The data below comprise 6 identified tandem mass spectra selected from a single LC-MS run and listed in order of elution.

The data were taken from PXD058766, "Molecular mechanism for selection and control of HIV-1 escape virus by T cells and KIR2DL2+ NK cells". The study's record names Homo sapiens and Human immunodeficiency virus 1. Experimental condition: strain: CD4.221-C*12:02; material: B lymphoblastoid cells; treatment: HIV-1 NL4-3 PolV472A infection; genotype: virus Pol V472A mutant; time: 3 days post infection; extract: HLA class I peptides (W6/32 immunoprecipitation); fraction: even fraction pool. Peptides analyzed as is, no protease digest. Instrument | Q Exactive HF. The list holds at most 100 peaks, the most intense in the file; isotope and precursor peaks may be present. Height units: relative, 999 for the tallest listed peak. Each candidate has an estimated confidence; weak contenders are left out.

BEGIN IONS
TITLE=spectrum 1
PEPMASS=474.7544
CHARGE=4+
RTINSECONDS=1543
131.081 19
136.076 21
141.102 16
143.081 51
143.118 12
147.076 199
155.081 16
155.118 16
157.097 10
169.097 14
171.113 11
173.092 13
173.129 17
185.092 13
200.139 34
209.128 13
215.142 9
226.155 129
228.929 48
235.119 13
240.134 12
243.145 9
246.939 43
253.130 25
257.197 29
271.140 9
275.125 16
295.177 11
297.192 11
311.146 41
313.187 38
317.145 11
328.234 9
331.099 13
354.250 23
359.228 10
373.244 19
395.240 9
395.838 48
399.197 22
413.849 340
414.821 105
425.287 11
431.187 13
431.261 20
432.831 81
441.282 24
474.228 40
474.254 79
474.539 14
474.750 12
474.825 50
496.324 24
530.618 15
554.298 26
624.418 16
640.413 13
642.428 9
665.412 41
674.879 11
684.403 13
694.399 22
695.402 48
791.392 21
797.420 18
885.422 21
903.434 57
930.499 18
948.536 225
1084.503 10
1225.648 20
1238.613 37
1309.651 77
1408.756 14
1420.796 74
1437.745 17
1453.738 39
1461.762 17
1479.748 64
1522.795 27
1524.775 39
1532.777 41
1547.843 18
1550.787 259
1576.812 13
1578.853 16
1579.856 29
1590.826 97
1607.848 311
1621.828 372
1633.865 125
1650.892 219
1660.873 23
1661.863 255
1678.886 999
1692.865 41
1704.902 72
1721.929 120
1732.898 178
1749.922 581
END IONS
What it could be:
1. KPSKPKTNMKHMAGAAAAG (prob. 0.90)
Interpreted peaks: 143.081 int. AA, 147.076 y2, 157.097 b3^2, 185.092 int. PS, 209.128 b2-17, 226.155 b2, 271.140 y4-18, 295.177 b3-18, 313.187 b3, 354.250 int. KPK, 441.282 b4, 474.750 p^4, 1408.756 b12, 1579.856 a15, 1590.826 b15-17, 1607.848 b15, 1650.892 a16, 1660.873 b16-18, 1661.863 b16-17, 1678.886 b16, 1721.929 a17, 1732.898 b17-17, 1749.922 b17

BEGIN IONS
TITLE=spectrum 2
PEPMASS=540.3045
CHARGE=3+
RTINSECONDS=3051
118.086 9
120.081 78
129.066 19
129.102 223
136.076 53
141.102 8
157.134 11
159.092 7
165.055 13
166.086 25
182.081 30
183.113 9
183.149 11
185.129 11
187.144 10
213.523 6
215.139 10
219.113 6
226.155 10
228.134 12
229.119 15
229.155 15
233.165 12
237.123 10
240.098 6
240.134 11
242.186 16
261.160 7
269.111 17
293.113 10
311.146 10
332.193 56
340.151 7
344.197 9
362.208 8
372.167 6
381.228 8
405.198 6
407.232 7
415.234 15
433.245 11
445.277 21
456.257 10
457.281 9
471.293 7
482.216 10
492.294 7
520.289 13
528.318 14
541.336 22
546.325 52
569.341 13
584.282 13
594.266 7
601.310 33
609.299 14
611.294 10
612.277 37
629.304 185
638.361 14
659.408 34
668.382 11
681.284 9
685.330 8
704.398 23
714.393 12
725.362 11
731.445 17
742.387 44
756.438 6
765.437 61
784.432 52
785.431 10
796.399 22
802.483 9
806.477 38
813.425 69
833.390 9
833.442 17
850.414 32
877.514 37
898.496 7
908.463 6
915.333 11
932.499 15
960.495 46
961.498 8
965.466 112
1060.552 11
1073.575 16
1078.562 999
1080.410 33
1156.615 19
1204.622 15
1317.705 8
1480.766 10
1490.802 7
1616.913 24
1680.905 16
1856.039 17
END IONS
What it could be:
1. KEFSHIAFLTIKGAG (prob. 0.99)
Interpreted peaks: 120.081 imm. F, 129.066 y2-18, 240.134 b2-18, 332.193 y4, 344.197 int. FLT-18, 362.208 int. FLT, 372.167 int. FSH, 433.245 int. AFLT, 445.277 y5, 528.318 y6-18, 546.325 y6, 601.310 a5, 611.294 b5-18, 612.277 b5-17, 629.304 b5, 659.408 y7, 714.393 a6, 725.362 b6-17, 742.387 b6, 785.431 a7, 796.399 b7-17, 806.477 y8, 813.425 b7, 877.514 y9, 932.499 a8, 960.495 b8, 961.498 b8 iso1, 1073.575 b9, 1156.615 b10-18, 1490.802 y14

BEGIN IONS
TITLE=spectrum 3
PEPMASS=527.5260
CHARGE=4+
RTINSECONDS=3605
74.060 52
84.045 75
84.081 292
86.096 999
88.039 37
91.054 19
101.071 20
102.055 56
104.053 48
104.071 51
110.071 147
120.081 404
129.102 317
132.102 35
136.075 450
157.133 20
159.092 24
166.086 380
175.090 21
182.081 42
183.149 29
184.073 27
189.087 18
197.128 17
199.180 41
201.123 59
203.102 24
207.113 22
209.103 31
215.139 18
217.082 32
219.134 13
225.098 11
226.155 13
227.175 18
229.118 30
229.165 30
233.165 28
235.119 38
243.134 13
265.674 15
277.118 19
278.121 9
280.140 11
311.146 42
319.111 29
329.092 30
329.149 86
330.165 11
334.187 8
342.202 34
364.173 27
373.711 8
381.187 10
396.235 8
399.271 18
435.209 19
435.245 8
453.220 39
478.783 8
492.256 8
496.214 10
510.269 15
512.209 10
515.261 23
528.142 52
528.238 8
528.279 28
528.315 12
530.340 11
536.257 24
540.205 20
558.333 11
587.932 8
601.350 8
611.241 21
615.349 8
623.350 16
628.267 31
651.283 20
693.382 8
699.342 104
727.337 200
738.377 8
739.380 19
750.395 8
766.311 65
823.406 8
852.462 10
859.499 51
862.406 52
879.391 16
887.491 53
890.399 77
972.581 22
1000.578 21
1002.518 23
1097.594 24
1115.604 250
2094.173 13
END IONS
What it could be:
1. RSKSVSELLDILDDTAHAH (prob. 0.99)
Interpreted peaks: 74.060 imm. T, 84.045 imm. E-18, 84.081 imm. K-17, 86.096 imm. L/I, 88.039 imm. D, 102.055 imm. E, 110.071 imm. H, 209.103 y2-18, 280.140 int. AHA, 330.165 int. SEL, 342.202 int. LLD, 364.173 y3, 381.187 int. TAHA, 435.209 y4, 435.245 b8-18^2, 530.340 a5, 536.257 y5, 558.333 b5, 651.283 y6, 766.311 y7, 859.499 a8, 879.391 y8, 887.491 b8, 972.581 a9, 1000.578 b9, 1097.594 b10-18, 1115.604 b10

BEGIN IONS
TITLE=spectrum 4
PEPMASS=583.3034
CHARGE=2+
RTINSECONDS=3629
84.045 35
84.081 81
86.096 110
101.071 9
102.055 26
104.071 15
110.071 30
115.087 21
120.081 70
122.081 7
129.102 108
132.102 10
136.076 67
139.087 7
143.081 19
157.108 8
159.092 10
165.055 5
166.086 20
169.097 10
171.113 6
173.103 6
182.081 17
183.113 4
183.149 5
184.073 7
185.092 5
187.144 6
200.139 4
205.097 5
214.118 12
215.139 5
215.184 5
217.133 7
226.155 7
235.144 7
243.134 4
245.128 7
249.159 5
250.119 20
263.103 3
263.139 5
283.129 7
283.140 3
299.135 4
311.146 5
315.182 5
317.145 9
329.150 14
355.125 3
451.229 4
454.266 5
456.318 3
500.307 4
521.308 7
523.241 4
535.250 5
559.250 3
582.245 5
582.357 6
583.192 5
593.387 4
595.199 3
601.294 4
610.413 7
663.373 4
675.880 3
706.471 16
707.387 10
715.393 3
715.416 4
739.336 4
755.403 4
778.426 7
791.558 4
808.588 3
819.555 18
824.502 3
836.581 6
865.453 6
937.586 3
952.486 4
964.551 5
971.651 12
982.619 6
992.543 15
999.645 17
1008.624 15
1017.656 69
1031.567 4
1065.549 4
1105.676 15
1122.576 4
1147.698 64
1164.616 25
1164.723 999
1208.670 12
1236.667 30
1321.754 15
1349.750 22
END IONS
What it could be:
1. AAASSAWKLNF (prob. 0.90)
Interpreted peaks: 84.081 imm. K-17, 86.096 imm. L/I, 115.087 a2, 120.081 imm. F, 143.081 b2, 159.092 imm. W, 166.086 y1, 214.118 b3, 263.103 y2-17, 283.140 b4-18, 521.308 y4, 707.387 y5, 778.426 y6, 865.453 y7, 952.486 y8
Probable co-eluting peptide: RAILRIIYF/2 at m/z 582.87, with 329.150 y2, 610.413 b5, 824.502 y6, 836.581 b7, 937.586 y7, 999.645 b8, 1008.624 y8

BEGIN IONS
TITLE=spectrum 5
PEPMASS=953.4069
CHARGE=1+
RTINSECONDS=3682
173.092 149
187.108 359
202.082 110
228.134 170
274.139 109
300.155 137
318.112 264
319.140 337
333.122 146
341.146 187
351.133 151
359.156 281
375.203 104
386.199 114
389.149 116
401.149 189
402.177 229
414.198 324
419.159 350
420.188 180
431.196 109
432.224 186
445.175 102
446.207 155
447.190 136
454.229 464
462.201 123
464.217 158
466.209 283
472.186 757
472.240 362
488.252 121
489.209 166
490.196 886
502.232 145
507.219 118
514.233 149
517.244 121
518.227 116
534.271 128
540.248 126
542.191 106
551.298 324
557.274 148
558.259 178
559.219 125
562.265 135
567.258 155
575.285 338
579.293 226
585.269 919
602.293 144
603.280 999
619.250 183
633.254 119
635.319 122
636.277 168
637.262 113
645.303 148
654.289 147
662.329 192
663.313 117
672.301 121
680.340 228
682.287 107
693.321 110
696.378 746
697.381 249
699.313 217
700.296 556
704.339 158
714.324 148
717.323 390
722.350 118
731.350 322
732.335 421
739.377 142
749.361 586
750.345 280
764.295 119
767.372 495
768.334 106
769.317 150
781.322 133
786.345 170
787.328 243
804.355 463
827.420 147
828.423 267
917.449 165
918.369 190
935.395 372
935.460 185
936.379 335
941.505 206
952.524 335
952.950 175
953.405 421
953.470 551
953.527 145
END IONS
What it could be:
1. TAMDALNSM (prob. 0.99)
Interpreted peaks: 173.092 b2, 300.155 int. DAL, 318.112 int. AMD, 333.122 y3-18, 351.133 y3, 389.149 int. AMDA, 401.149 b4-18, 414.198 int. DALN, 419.159 b4, 431.196 int. MDAL, 446.207 y4-18, 447.190 y4-17, 462.201 a5, 464.217 y4, 472.186 b5-18, 490.196 b5, 517.244 y5-18, 518.227 y5-17, 575.285 a6, 585.269 b6-18, 603.280 b6, 633.254 y6-17, 699.313 b7-18, 700.296 b7-17, 717.323 b7, 764.295 y7-17, 781.322 y7, 786.345 b8-18, 787.328 b8-17, 804.355 b8, 935.395 p-18, 936.379 p-17, 953.405 p

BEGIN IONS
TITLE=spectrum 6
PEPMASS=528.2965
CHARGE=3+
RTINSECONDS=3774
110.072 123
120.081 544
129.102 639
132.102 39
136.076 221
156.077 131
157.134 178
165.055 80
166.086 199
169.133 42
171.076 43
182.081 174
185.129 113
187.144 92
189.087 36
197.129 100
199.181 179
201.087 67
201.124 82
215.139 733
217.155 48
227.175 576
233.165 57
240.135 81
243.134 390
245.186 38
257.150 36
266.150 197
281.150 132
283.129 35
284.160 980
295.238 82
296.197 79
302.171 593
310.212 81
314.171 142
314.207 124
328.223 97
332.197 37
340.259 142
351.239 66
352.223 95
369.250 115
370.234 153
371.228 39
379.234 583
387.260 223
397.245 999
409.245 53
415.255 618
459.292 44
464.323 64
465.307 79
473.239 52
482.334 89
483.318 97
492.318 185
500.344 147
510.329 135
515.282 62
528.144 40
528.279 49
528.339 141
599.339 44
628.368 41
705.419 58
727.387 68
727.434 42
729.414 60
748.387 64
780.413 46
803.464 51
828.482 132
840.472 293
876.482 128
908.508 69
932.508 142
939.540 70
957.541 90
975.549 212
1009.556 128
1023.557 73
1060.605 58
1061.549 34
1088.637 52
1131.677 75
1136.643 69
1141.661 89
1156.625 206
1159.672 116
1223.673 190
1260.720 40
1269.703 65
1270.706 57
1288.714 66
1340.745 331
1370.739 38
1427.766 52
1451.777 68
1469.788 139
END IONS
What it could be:
1. LEALFTKELEKVY (prob. 0.99)
Interpreted peaks: 120.081 imm. F, 136.076 imm. Y, 182.081 y1, 215.139 a2, 243.134 b2, 281.150 y2, 314.171 b3, 332.197 int. ALF, 371.228 int. KEL, 409.245 y3, 780.413 y6, 803.464 b7, 908.508 y7, 932.508 b8, 1009.556 y8, 1156.625 y9, 1269.703 y10, 1270.706 y10 iso1, 1340.745 y11, 1451.777 y12-18, 1469.788 y12